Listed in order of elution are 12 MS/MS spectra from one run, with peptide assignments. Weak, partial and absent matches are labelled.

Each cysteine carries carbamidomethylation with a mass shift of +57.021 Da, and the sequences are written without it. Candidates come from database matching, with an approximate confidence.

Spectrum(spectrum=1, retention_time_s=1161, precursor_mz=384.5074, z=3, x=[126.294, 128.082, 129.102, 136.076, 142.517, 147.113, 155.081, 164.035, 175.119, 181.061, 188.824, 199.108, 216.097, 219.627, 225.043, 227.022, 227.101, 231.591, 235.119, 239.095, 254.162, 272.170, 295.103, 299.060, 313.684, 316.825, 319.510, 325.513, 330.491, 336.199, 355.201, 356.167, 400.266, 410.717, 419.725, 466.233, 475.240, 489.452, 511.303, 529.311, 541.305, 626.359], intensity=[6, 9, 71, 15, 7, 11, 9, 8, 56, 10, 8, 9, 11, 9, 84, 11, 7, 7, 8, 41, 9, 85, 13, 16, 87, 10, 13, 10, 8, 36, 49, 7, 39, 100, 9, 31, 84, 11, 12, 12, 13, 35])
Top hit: SQET[Phospho]PEKPR
Confidence in the match: secure
Monoisotopic mass: 1150.5020 Da; Error: -1.4 ppm; From protein: Male-specific lethal 1 homolog (MSL1, Q68DK7); Organism: Homo sapiens; Stretches of unproven order: S1-Q2, E3-T4
Fragment annotation:
* 175.119 = y1
* 272.170 = y2
* 400.266 = y3
* 529.311 = y4
* 626.359 = y5
* 313.684 = y5²⁺
* 216.097 = b2
* 254.162 = y2-H2O
* 511.303 = y4-H2O
* 355.201 = y6-H3PO4²⁺
* 419.725 = y7-H3PO4²⁺

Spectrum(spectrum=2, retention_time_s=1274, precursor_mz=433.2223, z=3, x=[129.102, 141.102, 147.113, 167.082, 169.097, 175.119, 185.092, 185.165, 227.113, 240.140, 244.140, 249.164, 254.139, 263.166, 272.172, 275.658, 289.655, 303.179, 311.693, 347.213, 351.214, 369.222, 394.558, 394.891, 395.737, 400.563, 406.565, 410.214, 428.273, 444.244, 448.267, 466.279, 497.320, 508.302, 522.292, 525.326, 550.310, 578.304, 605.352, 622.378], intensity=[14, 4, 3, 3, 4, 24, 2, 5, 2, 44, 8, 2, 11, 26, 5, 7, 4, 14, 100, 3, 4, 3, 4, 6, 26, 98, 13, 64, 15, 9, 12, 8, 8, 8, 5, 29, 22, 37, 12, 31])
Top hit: RSPS[Phospho]PAPPPRR
Confidence in the match: secure
Monoisotopic mass: 1296.6452 Da; Error: -0.1 ppm; From protein: Serine/arginine repetitive matrix protein 1 (SRRM1, Q8IYB3); Organism: Homo sapiens; Stretches of unproven order: R1-S2, P3-S4, P9-R10
Fragment annotation:
* 175.119 = y1
* 428.273 = y3
* 525.326 = y4
* 263.166 = y4²⁺
* 622.378 = y5
* 311.693 = y5²⁺
* 347.213 = y6²⁺
* 395.737 = y7²⁺
* 244.140 = b2
* 508.302 = y4-NH3
* 605.352 = y5-NH3
* 303.179 = y5-NH3²⁺
* 522.292 = y10-H3PO4²⁺
* 227.113 = b2-NH3
* 410.214 = b4-H3PO4
* 254.139 = b5-H3PO4²⁺
* 578.304 = b6-H3PO4
* 289.655 = b6-H3PO4²⁺
* 400.563 = precursor-H3PO4³⁺
* 141.102 = int. PA-CO
* 167.082 = int. SP-H2O
* 169.097 = int. PA
* 185.092 = int. SP
* 351.214 = int. PPR
* 448.267 = int. PPPR

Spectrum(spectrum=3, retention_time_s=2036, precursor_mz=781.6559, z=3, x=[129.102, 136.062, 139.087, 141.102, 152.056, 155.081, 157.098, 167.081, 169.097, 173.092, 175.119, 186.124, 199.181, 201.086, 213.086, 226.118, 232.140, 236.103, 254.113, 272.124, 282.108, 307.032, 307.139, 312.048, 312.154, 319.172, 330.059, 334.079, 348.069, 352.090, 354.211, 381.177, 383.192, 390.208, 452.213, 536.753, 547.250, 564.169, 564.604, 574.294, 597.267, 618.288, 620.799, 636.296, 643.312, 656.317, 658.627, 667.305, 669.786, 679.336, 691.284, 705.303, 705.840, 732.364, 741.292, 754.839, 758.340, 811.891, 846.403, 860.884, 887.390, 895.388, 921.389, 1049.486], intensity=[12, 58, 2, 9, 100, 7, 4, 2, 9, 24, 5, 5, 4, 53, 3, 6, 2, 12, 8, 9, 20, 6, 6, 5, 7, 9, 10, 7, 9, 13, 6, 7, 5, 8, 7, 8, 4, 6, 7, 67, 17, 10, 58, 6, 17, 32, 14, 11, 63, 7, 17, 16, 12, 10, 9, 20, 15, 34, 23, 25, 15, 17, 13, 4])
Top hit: AEAPSS[Phospho]PDVAPAGKEDS[Phospho]PSASGR
Confidence in the match: secure
Monoisotopic mass: 2341.9465 Da; Error: -0.3 ppm; From protein: PHD and RING finger domain-containing protein 1 (PHRF1, Q9P1Y6); Organism: Homo sapiens; Stretches of unproven order: A1-E2, P4-S6, P7-D8, P11-D16, P18-S19
Fragment annotation:
* 175.119 = y1
* 232.140 = y2
* 319.172 = y3
* 390.208 = y4
* 574.294 = y6
* 741.292 = y7
* 669.786 = y13²⁺
* 705.303 = y14²⁺
* 754.839 = y15²⁺
* 860.884 = y17²⁺
* 691.284 = y20³⁺
* 201.086 = b2
* 272.124 = b3
* 643.312 = y7-H3PO4
* 758.340 = y8-H3PO4
* 887.390 = y9-H3PO4
* 536.753 = y11-H3PO4²⁺
* 620.799 = y13-H3PO4²⁺
* 656.317 = y14-H3PO4²⁺
* 811.891 = y17-H3PO4²⁺
* 895.388 = y18-H3PO4²⁺
* 254.113 = b3-H2O
* 173.092 = a2
* 141.102 = int. AP-CO
* 169.097 = int. AP
* 186.124 = int. GK
* 213.086 = int. PD
* 226.118 = int. PAG
* 312.154 = int. PDV
* 334.079 = int. PSS[Phospho]-H2O
* 352.090 = int. PSS[Phospho]
* 354.211 = int. PAGK
* 383.192 = int. PDVA
* 564.169 = int. PSS[Phospho]PD

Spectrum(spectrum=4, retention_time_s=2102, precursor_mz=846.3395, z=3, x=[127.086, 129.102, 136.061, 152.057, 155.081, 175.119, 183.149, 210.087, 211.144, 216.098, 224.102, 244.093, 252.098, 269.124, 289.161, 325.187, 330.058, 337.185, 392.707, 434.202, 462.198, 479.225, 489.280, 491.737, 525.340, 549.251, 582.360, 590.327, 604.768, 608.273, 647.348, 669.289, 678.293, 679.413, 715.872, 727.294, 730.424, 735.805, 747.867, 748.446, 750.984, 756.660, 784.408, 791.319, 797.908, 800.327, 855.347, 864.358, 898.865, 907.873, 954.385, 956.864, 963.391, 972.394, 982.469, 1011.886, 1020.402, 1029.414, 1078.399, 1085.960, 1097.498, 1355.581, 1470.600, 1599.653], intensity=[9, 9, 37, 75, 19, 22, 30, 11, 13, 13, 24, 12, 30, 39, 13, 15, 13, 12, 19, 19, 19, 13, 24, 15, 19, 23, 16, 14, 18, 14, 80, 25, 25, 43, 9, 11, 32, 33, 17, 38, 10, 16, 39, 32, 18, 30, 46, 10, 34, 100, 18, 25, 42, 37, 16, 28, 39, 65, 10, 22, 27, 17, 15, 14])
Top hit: NGPLNESQEDEEDS[Phospho]EHGTSLNR
Confidence in the match: secure
Monoisotopic mass: 2535.9987 Da; Error: -0.8 ppm; From protein: Serine/threonine-protein kinase TAO3 (TAOK3, Q9H2K8); Organism: Homo sapiens; Stretches of unproven order: N1-P3, N5-E6, S7-D10, E11-E15, S19-L20
Fragment annotation:
* 175.119 = y1
* 289.161 = y2
* 489.280 = y4
* 590.327 = y5
* 647.348 = y6
* 784.408 = y7
* 392.707 = y7²⁺
* 727.294 = y12²⁺
* 956.864 = y16²⁺
* 1078.399 = y18²⁺
* 269.124 = b3
* 982.469 = y9-H3PO4
* 491.737 = y9-H3PO4²⁺
* 1097.498 = y10-H3PO4
* 549.251 = y10-H3PO4²⁺
* 1355.581 = y12-H3PO4
* 678.293 = y12-H3PO4²⁺
* 1470.600 = y13-H3PO4
* 735.805 = y13-H3PO4²⁺
* 1599.653 = y14-H3PO4
* 800.327 = y14-H3PO4²⁺
* 864.358 = y15-H3PO4²⁺
* 907.873 = y16-H3PO4²⁺
* 972.394 = y17-H3PO4²⁺
* 1029.414 = y18-H3PO4²⁺
* 1085.960 = y19-H3PO4²⁺
* 252.098 = b3-NH3
* 479.225 = b5-NH3
* 608.273 = b6-NH3
* 127.086 = int. GP-CO
* 155.081 = int. GP
* 183.149 = int. PL-CO
* 211.144 = int. PL
* 216.098 = int. SQ
* 244.093 = int. NE
* 325.187 = int. PLN

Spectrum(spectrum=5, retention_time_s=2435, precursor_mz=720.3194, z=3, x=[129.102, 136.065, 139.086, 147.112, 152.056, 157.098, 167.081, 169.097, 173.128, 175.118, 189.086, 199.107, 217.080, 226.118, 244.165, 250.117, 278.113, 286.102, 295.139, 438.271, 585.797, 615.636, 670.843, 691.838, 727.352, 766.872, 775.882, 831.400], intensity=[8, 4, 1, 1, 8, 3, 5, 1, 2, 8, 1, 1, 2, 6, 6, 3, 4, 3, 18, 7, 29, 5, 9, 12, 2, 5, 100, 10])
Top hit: SES[Phospho]PQPAPDWGSQRPFHR
Confidence in the match: probable
Monoisotopic mass: 2157.9382 Da; Error: -0.8 ppm; From protein: HCLS1-associated protein X-1 (HAX1, O00165); Organism: Homo sapiens; Stretches of unproven order: S1-E2, S3-Q5, P8-D9, W10-H17
Fragment annotation:
* 175.118 = y1
* 585.797 = y9²⁺
* 691.838 = y11²⁺
* 727.352 = y12²⁺
* 775.882 = y13²⁺
* 217.080 = b2
* 766.872 = y13-H2O²⁺
* 831.400 = y14-NH3²⁺
* 286.102 = b3-H3PO4
* 189.086 = a2
* 169.097 = int. PA
* 226.118 = int. PQ

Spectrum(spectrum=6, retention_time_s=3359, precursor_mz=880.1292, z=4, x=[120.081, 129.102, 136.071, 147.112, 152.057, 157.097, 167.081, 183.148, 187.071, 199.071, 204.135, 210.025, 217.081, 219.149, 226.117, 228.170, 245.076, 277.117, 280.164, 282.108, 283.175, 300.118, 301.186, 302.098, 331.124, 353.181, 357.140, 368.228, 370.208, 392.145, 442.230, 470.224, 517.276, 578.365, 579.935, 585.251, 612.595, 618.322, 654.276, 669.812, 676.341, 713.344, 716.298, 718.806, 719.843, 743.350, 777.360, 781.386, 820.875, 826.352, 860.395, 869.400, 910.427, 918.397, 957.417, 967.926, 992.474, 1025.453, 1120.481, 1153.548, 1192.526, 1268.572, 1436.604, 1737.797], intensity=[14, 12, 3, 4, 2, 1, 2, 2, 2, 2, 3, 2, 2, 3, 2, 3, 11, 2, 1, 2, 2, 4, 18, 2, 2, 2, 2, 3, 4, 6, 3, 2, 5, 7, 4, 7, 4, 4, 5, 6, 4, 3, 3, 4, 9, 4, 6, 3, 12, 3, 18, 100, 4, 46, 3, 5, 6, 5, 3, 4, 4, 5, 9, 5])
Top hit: VKAS[Phospho]PITNDGEDEFVPSDGLDKDEYTFS[Phospho]PGK
Confidence in the match: secure
Monoisotopic mass: 3516.4899 Da; Error: -0.6 ppm; From protein: DNA topoisomerase 2-beta (TOP2B, Q02880); Organism: Homo sapiens; Stretches of unproven order: V1-K2, A3-I6, T7-E11, P16-S17, D18-Y25, T26-S28
Fragment annotation:
* 147.112 = y1
* 204.135 = y2
* 301.186 = y3
* 716.298 = y6
* 826.352 = y14²⁺
* 918.397 = y16²⁺
* 612.595 = y16³⁺
* 967.926 = y17²⁺
* 228.170 = b2
* 676.341 = b6
* 1192.526 = b11
* 654.276 = b12²⁺
* 1436.604 = b13
* 718.806 = b13²⁺
* 129.102 = y1-H2O
* 283.175 = y3-H2O
* 370.208 = y4-H3PO4
* 517.276 = y5-H3PO4
* 618.322 = y6-H3PO4
* 781.386 = y7-H3PO4
* 910.427 = y8-H3PO4
* 1025.453 = y9-H3PO4
* 1153.548 = y10-H3PO4
* 1268.572 = y11-H3PO4
* 719.843 = y13-H3PO4²⁺
* 777.360 = y14-H3PO4²⁺
* 820.875 = y15-H3PO4²⁺
* 1737.797 = y16-H3PO4
* 869.400 = y16-H3PO4²⁺
* 992.474 = y18-H3PO4²⁺
* 368.228 = b4-H3PO4
* 578.365 = b6-H3PO4
* 669.812 = b13-H3PO4²⁺
* 743.350 = b14-H3PO4²⁺
* 187.071 = int. GE
* 217.081 = int. ED-CO
* 245.076 = int. ED
* 277.117 = int. EF
* 282.108 = int. PSD-H2O
* 300.118 = int. PSD
* 302.098 = int. DGE
* 331.124 = int. TND
* 357.140 = int. PSDG
* 392.145 = int. DEF
* 470.224 = int. PSDGL
* 585.251 = int. PSDGLD
* 120.081 = imm(F)

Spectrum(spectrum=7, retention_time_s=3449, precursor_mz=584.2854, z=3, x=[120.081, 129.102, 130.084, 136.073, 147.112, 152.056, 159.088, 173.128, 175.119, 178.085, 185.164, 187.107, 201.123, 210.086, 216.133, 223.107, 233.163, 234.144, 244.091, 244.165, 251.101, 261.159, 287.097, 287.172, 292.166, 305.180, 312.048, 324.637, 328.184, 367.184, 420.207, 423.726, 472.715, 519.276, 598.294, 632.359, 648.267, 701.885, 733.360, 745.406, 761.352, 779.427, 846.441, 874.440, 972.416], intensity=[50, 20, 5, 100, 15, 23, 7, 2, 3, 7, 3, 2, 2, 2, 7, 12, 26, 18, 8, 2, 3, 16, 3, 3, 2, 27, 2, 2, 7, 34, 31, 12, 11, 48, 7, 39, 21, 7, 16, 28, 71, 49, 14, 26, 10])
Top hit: YSGRDS[Phospho]LIFLVDASK
Confidence in the match: secure
Monoisotopic mass: 1749.8339 Da; Error: +0.3 ppm; From protein: X-ray repair cross-complementing protein 6 (XRCC6, P12956); Organism: Homo sapiens; Stretches of unproven order: Y1-S2, G3-I8
Fragment annotation:
* 147.112 = y1
* 234.144 = y2
* 305.180 = y3
* 420.207 = y4
* 519.276 = y5
* 632.359 = y6
* 779.427 = y7
* 251.101 = b2
* 972.416 = b8
* 129.102 = y1-H2O
* 130.084 = y1-NH3
* 216.133 = y2-H2O
* 287.172 = y3-H2O
* 701.885 = y13-H3PO4²⁺
* 745.406 = y14-H3PO4²⁺
* 648.267 = b6-H3PO4
* 324.637 = b6-H3PO4²⁺
* 761.352 = b7-H3PO4
* 874.440 = b8-H3PO4
* 223.107 = a2
* 233.163 = int. IF-CO
* 261.159 = int. IF
* 328.184 = int. LVD
* 120.081 = imm(F)

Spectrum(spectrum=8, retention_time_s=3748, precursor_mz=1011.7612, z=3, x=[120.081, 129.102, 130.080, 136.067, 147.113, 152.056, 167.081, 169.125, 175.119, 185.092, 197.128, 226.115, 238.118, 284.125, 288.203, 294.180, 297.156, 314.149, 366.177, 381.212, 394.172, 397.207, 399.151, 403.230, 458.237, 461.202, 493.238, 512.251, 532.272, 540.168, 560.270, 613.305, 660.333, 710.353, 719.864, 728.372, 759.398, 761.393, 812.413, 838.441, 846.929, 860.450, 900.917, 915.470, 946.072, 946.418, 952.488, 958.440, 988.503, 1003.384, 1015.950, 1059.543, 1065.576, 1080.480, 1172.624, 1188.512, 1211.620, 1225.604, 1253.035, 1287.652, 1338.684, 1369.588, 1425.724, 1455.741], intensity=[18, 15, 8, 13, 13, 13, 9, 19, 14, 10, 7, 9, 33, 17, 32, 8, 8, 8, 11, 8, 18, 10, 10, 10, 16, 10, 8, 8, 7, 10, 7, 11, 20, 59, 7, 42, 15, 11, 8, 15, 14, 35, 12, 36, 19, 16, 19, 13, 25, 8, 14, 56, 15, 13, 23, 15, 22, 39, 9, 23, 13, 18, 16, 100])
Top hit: VPSFES[Phospho]FEDDCSQSLCLNKPTMSFK
Confidence in the match: secure
Monoisotopic mass: 3032.2643 Da; Error: -0.8 ppm; From protein: Protein C-ets-2 (ETS2, P15036); Organism: Homo sapiens; Stretches of unproven order: V1-P2, S3-E5, S6-F7, C11-Q13
Fragment annotation:
* 147.113 = y1
* 294.180 = y2
* 381.212 = y3
* 512.251 = y4
* 613.305 = y5
* 710.353 = y6
* 838.441 = y7
* 952.488 = y8
* 1065.576 = y9
* 1225.604 = y10
* 1338.684 = y11
* 1425.724 = y12
* 900.917 = y15²⁺
* 958.440 = y16²⁺
* 1015.950 = y17²⁺
* 1080.480 = y18²⁺
* 197.128 = b2
* 560.270 = b5
* 1003.384 = b8
* 129.102 = y1-H2O
* 1188.512 = y20-H3PO4²⁺
* 1253.035 = y21-H3PO4²⁺
* 532.272 = a5
* 461.202 = int. PSFE
* 120.081 = imm(F)

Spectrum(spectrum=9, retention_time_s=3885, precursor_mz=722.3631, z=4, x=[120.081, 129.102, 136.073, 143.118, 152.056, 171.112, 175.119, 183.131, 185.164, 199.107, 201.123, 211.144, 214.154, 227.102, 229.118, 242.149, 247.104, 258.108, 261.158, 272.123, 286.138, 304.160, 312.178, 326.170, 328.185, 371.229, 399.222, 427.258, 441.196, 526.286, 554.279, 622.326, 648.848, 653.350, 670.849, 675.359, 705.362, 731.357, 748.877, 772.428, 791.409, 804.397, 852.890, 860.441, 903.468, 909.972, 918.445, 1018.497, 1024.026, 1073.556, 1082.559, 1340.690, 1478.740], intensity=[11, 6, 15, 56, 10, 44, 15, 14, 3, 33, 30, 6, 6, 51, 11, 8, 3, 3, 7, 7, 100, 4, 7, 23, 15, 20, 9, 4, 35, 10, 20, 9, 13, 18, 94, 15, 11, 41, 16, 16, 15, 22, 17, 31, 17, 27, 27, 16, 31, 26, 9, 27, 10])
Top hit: GLDIPEVDLVIQSS[Phospho]PPKDVESYIHR
Confidence in the match: secure
Monoisotopic mass: 2885.4212 Da; Error: +0.7 ppm; From protein: Nucleolar RNA helicase 2 (DDX21, Q9NR30); Organism: Homo sapiens; Stretches of unproven order: G1-L2, P5-V10, I11-S14, P16-K17, S21-I23
Fragment annotation:
* 175.119 = y1
* 312.178 = y2
* 675.359 = y5
* 804.397 = y6
* 903.468 = y7
* 1018.497 = y8
* 622.326 = y10²⁺
* 1340.690 = y11
* 670.849 = y11²⁺
* 918.445 = y15²⁺
* 171.112 = b2
* 286.138 = b3
* 399.222 = b4
* 705.362 = y12-H3PO4²⁺
* 748.877 = y13-H3PO4²⁺
* 852.890 = y14-H2O²⁺
* 1082.559 = y19-H3PO4²⁺
* 143.118 = a2
* 371.229 = a4
* 199.107 = int. PE-CO
* 201.123 = int. LD-CO
* 211.144 = int. IP
* 214.154 = int. IQ-CO
* 227.102 = int. PE
* 229.118 = int. LD
* 242.149 = int. IQ
* 326.170 = int. DIP
* 328.185 = int. VDL
* 427.258 = int. VDLV
* 441.196 = int. PEVD
* 554.279 = int. PEVDL
* 653.350 = int. PEVDLV
* 136.073 = imm(Y)

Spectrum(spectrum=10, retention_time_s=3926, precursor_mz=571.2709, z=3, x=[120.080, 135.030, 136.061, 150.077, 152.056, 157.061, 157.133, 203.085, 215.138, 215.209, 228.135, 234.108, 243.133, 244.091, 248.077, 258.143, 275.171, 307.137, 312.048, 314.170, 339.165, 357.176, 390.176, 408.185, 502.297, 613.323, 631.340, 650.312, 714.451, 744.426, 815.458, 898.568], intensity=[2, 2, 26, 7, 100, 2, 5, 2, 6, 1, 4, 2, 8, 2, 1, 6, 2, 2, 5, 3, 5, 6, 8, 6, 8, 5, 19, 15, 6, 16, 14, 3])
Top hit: SS[Phospho]PATLEMAIENLQK
Confidence in the match: uncertain
Could also be: S[Phospho]SPATLEMAIENLQK, outside chance; SSPAT[Phospho]LEMAIENLQK, outside chance
From protein: DNA-binding protein RFX2 (RFX2, P48378); Organism: Homo sapiens
Fragment annotation (best match):
* 275.171 = y2
* 502.297 = y4
* 631.340 = y5
* 744.426 = y6
* 815.458 = y7
* 258.143 = y2-NH3
* 157.061 = b2-H3PO4
* 314.170 = int. AIE
* 339.165 = int. IEN-H2O
* 357.176 = int. IEN

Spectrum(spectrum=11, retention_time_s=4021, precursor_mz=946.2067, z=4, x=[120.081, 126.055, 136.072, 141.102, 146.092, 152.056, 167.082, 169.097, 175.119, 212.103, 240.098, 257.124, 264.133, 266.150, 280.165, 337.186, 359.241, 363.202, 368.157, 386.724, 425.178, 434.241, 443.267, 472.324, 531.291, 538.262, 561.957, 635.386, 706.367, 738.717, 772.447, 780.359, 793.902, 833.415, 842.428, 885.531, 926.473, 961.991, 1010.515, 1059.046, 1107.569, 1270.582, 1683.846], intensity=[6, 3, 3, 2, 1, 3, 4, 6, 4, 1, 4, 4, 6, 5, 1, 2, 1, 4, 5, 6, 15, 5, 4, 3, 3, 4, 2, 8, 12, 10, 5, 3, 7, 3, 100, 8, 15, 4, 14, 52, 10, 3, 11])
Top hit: QQQGLQDAAFSNLS[Phospho]PPPAPAPPCTDLDLHYLALR
Confidence in the match: favoured
Could also be: QQQGLQDAAFS[Phospho]NLSPPPAPAPPCTDLDLHYLALR, outside chance
From protein: TANK-binding kinase 1-binding protein 1 (TBKBP1, A7MCY6); Organism: Homo sapiens
Fragment annotation (best match):
* 175.119 = y1
* 359.241 = y3
* 472.324 = y4
* 635.386 = y5
* 772.447 = y6
* 386.724 = y6²⁺
* 885.531 = y7
* 443.267 = y7²⁺
* 793.902 = y13²⁺
* 1683.846 = y14
* 842.428 = y14²⁺
* 561.957 = y14³⁺
* 926.473 = y16²⁺
* 961.991 = y17²⁺
* 1010.515 = y18²⁺
* 1059.046 = y19²⁺
* 706.367 = y19³⁺
* 1107.569 = y20²⁺
* 738.717 = y20³⁺
* 257.124 = b2
* 833.415 = y14-H2O²⁺
* 240.098 = b2-NH3
* 368.157 = b3-NH3
* 425.178 = b4-NH3
* 538.262 = b5-NH3
* 780.359 = b7-H2O
* 1270.582 = b12-H2O
* 141.102 = int. PA-CO
* 169.097 = int. PA
* 266.150 = int. PPA
* 337.186 = int. PAPA
* 363.202 = int. PPPA
* 434.241 = int. PPAPA
* 531.291 = int. PPPAPA
* 120.081 = imm(F)

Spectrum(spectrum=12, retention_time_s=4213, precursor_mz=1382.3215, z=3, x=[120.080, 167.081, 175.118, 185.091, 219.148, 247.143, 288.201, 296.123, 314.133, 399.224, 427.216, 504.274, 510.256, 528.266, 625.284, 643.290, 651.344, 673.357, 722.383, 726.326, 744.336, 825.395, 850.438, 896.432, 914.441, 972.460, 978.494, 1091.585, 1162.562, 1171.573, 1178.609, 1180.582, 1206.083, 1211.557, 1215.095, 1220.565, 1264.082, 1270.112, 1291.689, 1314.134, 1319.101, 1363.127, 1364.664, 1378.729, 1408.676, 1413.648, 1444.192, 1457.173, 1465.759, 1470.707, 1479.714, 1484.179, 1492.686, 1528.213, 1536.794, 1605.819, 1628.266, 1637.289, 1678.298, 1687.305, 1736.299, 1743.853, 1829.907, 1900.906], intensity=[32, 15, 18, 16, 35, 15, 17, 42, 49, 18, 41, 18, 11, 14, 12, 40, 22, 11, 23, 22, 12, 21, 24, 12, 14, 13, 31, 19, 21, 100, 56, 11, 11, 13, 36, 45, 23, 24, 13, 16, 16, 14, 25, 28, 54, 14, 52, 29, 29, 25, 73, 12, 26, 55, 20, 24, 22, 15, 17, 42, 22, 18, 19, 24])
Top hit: VFPSEITDTVAASTAQSPGMNLSHS[Phospho]ASSLSLQQAFSELR
Confidence in the match: probable
Could also be: VFPSEITDTVAASTAQSPGMNLS[Phospho]HSASSLSLQQAFSELR, outside chance
Monoisotopic mass: 4143.9460 Da; Error: -0.8 ppm; From protein: Serine/threonine-protein kinase WNK1 (WNK1, Q9H4A3); Organism: Homo sapiens; Stretches of unproven order: V1-F2, P3-I6, T7-Q16, P18-S25, S36-E37
Fragment annotation (best match):
* 175.118 = y1
* 288.201 = y2
* 504.274 = y4
* 651.344 = y5
* 722.383 = y6
* 850.438 = y7
* 978.494 = y8
* 1091.585 = y9
* 1178.609 = y10
* 1291.689 = y11
* 1378.729 = y12
* 1465.759 = y13
* 1536.794 = y14
* 1220.565 = y22²⁺
* 1264.082 = y23²⁺
* 247.143 = b2
* 673.357 = b6
* 1484.179 = b29²⁺
* 1605.819 = y15-H3PO4
* 1829.907 = y17-H3PO4
* 1171.573 = y22-H3PO4²⁺
* 1211.557 = y22-H2O²⁺
* 1215.095 = y23-H3PO4²⁺
* 1319.101 = y24-H2O²⁺
* 1408.676 = y27-H3PO4²⁺
* 1444.192 = y28-H3PO4²⁺
* 1479.714 = y29-H3PO4²⁺
* 1637.289 = y32-H3PO4²⁺
* 1900.906 = y37-H3PO4²⁺
* 972.460 = b9-H2O
* 219.148 = a2
* 167.081 = int. PS-H2O
* 185.091 = int. PS
* 296.123 = int. PSE-H2O
* 314.133 = int. PSE
* 427.216 = int. PSEI
* 528.266 = int. PSEIT
* 643.290 = int. PSEITD
* 120.080 = imm(F)

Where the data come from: The biological material was derived from Homo sapiens. Sample details: material: cancer cell line. Digest: trypsin. Spectra were acquired on Q Exactive Plus.